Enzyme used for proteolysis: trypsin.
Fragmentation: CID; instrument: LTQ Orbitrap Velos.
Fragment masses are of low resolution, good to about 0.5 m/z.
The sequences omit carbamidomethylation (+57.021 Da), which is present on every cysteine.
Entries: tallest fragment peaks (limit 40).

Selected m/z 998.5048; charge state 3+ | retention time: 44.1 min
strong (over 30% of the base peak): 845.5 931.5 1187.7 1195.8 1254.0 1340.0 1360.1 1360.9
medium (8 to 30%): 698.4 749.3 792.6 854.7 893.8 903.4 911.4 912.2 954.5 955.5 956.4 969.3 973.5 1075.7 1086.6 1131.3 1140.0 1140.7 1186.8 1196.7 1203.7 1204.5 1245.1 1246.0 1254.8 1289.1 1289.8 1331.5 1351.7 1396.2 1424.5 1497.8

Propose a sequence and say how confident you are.
TTITAVQENVDTHSPIVTIQFGHNDQK, probability 0.99

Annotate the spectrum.
b25²⁺ (1360.1) | y22²⁺ (1254.0) | y24²⁺ (1340.0) | y10 (1187.7) | y7 (845.5) | y25³⁺ (931.5) | y19²⁺ (1075.7) | y21²⁺ (1204.5) | y17²⁺ (969.3) | y24³⁺ (893.8) | b26²⁺ (1424.5) | y8-NH3 (956.4) | y16²⁺ (911.4) | b16²⁺ (854.7) | b23²⁺ (1246.0) | y20-H2O²⁺ (1131.3) | y23²⁺ (1289.1) | y8 (973.5) | y6 or b7-NH3 (698.4) | y14²⁺ (792.6) | b18²⁺ (954.5) | y25²⁺ (1396.2) | b14²⁺ or y13²⁺ (749.3) | b14 (1497.8) | y9 (1086.6)

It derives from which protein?
Rhamnogalacturonan acetylesterase RhgT like protein (BN1723_009624, A0A0G4KQQ7), residues 78 to 104; the same sequence is also encoded elsewhere (other genes: 1).

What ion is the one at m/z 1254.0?
m/z 1254.0 is assigned as y22²⁺, that is, the last 22 residues (VQENVDTHSPIVTIQFGHNDQK), charge 2+.